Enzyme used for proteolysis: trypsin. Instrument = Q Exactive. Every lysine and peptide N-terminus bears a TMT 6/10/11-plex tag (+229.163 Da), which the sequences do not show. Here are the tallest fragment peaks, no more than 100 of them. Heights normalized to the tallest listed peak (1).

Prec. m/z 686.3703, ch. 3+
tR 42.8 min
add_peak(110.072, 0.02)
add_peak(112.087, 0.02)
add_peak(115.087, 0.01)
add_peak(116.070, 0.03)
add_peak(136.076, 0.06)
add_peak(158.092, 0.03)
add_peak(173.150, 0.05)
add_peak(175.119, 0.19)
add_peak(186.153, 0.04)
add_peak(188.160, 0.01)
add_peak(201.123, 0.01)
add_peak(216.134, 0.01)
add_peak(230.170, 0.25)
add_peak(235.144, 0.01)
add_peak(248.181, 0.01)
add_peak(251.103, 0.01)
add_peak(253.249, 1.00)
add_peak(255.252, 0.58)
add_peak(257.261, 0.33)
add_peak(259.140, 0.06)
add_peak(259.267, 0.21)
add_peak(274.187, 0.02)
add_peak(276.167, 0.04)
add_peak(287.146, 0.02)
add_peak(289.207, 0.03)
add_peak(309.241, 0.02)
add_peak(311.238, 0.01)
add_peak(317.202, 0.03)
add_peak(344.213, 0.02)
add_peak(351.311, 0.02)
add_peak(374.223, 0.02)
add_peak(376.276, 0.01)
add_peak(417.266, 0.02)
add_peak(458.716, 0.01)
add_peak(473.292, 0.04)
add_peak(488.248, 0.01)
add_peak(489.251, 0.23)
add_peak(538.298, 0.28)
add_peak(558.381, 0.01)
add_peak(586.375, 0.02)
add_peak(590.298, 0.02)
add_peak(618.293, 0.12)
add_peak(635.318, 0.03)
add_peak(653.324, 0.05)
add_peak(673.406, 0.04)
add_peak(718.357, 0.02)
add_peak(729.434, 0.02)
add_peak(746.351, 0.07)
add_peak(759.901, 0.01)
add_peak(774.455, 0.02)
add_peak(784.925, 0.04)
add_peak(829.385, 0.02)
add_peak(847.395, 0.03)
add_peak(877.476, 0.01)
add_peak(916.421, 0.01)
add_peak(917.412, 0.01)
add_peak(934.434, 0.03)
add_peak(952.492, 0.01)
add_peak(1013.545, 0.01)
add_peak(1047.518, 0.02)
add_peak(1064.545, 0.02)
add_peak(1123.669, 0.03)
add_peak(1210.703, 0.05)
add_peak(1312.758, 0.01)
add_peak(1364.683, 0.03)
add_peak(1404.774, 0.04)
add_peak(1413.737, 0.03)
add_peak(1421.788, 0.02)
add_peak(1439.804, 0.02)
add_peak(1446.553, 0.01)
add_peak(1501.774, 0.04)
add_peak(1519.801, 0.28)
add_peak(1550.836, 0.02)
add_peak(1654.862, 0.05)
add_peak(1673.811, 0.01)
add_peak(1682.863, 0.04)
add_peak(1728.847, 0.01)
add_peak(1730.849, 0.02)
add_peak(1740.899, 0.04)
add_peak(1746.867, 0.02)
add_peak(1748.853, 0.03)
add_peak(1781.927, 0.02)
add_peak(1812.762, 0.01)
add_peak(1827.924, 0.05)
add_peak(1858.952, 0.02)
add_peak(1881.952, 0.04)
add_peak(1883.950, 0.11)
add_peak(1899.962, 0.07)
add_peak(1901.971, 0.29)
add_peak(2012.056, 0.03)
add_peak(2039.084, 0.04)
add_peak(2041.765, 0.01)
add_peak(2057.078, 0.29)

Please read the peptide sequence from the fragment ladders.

The precursor has m/z 686.3703 and charge 3+, which gives a neutral mass of 2056.089 Da.

y ions read from the C-terminal end; the starting point is water plus a proton (19.018):
y1 175.119: +156.101 = R
y2 276.167: +101.048 = T
y4 538.298: +262.131 = a gap that may be V + Y (this step gives no order)
y5 653.324: +115.026 = D
y7 1123.669: +470.345 = a gap that may be K(+229.16) + L/I (this step gives no order)
y8 1210.703: +87.034 = S
y10 1439.804: +229.101 = a gap that may be Q + T (this step gives no order)
y? 1740.899: +301.095 = a gap that may be D + W (this step gives no order)
Remainder from the last y ion to MH+: 316.20 = S with the terminal +229.16

Beginning at a proton (1.007), read the b ions from the N-terminus:
b1 317.202: +316.195 = S with the terminal +229.16
b2 374.223: +57.021 = G
b3 489.251: +115.028 = D
b4 618.293: +129.042 = E
b5 746.351: +128.058 = Q
b6 847.395: +101.044 = T
b7 934.434: +87.039 = S
b8 1047.518: +113.084 = L/I
b9 1404.774: +357.256 = K(+229.16)
b10 1519.801: +115.027 = D
b11 1682.863: +163.062 = Y
b12 1781.927: +99.064 = V
From the last b ion to the whole peptide (MH+, less water): 257.16 = a gap that may be R + T (this step gives no order)

For the matched peptide, SGDEQTSLKDYVTR, the calculated mass is 2056.084 Da. Telling L from I takes more than these masses.

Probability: 99%
Fragment annotation:
2057.078: parent
1519.801: b10
538.298: y4
230.170: intact tag
489.251: b3
175.119: y1
618.293: b4
746.351: b5
136.076: imm. Y
259.140: y2-17
1654.862: a11
1210.703: y8
653.324: y5
276.167: y2
1682.863: b11
1404.774: b9
1740.899: y13
673.406: internal SLKD
784.925: y11^2
847.395: b6
1123.669: y7
158.092: y1-17
635.318: y5-18
317.202: b1
934.434: b7
289.207: a1
590.298: a4
1421.788: y10-18
1047.518: b8
112.087: imm. R-17
1439.804: y10
1781.927: b12
829.385: b6-18
374.223: b2
718.357: a5
1550.836: y11-18
586.375: internal LKD
916.421: b7-18
917.412: b7-17
558.381: internal SLK